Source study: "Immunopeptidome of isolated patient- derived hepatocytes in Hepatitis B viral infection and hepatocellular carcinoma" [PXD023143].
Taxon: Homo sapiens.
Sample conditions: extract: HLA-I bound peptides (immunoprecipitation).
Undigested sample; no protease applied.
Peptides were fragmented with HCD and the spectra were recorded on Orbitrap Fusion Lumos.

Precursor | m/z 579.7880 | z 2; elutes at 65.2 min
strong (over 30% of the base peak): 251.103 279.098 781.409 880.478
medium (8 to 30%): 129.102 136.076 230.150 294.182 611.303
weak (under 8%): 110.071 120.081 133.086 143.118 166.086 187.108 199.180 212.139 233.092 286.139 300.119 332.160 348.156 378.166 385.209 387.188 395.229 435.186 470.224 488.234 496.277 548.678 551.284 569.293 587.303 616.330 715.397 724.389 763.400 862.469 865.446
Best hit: DYVGLDTTKF
Reliability: 0.99
Formula: C53H79N11O18
Calculated monoisotopic mass: 1157.5605 Da
Mass error: +0.9 ppm
Intensity explained: 83%
Bonds covered: 8 of 9
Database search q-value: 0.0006
Protein: Hydroxyacyl-coenzyme A dehydrogenase, mitochondrial (HADH, Q16836)
Location: 263-272
Taxon: Homo sapiens
Precursor neutral mass: 1157.561 Da
Order taken from the database: D1-Y2
What each peak is: 120.081 Imm-F; 136.076 Imm-Y; 166.086 y1+; 212.139 int TK-H2O; 230.150 int TK; 251.103 a2+; 279.098 b2+; 286.139 int GLD; 294.182 y2+; 378.166 b3+; 385.209 int VGLD; 387.188 int GLDT; 395.229 y3+; 435.186 b4+; 496.277 y4+; 611.303 y5+; 724.389 y6+; 763.400 y7-H2O+; 781.409 y7+; 862.469 y8-H2O+; 880.478 y8+